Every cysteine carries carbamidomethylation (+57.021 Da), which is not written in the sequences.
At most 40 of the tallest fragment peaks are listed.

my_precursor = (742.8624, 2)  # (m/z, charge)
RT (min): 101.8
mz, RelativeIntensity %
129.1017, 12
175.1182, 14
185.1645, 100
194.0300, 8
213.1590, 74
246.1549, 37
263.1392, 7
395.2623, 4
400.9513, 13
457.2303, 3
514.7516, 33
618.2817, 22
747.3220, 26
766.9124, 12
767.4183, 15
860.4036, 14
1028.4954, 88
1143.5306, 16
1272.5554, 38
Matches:
1. LVEDPALEAEGDAR: 99%
Modifications: none
Theoretical neutral mass: 1483.7155 Da
Precursor mass error: -3.5 ppm
Matched intensity: 87%
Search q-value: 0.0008
Protein match: UPF0337 protein PP_2059 (PP_2059, Q88L76)
Residues: 24-37
Residues the ladder does not order: L1-V2, P5-A6, A9-D12
Assigned peaks:
- 175.1182: y1
- 185.1645: a2
- 213.1590: b2
- 246.1549: y2
- 457.2303: b4
- 514.7516: y10++
- 618.2817: y6
- 747.3220: y7
- 860.4036: y8
- 1028.4954: y10
- 1143.5306: y11
- 1272.5554: y12

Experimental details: Taxonomy: Pseudomonas putida KT2440. Peptides were produced with trypsin as the protease. Tandem mass spectra were obtained on LTQ Orbitrap XL.